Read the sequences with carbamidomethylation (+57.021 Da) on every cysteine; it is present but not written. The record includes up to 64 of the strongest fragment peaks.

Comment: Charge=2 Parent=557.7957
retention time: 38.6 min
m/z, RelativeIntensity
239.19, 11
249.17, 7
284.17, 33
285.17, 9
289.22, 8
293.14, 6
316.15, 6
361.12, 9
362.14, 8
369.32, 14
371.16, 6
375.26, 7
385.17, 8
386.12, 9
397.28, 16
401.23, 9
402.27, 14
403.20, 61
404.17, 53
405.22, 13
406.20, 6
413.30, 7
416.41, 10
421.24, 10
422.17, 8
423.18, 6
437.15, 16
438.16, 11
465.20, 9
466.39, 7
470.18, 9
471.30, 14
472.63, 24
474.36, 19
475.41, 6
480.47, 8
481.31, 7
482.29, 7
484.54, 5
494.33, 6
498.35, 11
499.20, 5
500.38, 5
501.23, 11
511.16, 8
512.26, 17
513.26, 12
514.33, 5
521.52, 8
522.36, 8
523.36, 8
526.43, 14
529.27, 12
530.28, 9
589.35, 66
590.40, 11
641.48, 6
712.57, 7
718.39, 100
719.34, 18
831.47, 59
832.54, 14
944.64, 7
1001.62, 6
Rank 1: LGILEDANNR (0.99)
PTMs: none
Molecular formula: C46H79N15O17
Calculated monoisotopic mass: 1113.5778 Da
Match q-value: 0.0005
Protein match: Lipophosphoglycan biosynthetic protein (TCDM_03038, V5BKG0)
Interpreted peaks:
284.17: b3
289.22: y2
369.32: a4
385.17: y3-H2O
397.28: b4
403.20: y3
416.41: y7^2
474.36: y4
475.41: y4 13C
498.35: a5
501.23: y9^2
526.43: b5
589.35: y5
590.40: y5 13C
641.48: b6
712.57: b7
718.39: y6
719.34: y6 13C
831.47: y7
832.54: y7 13C
944.64: y8
1001.62: y9

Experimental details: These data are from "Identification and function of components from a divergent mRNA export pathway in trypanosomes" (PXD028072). The material is from Trypanosoma cruzi Dm28c. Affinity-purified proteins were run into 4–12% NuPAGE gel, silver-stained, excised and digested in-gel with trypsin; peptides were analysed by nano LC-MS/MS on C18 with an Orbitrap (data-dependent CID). The sample: strain: Dm28c; treatment: pull-down bait TceIF4AIII. Digest: trypsin. These spectra were measured on LTQ Orbitrap XL ETD. Expect fragment mass errors of up to 0.5 m/z.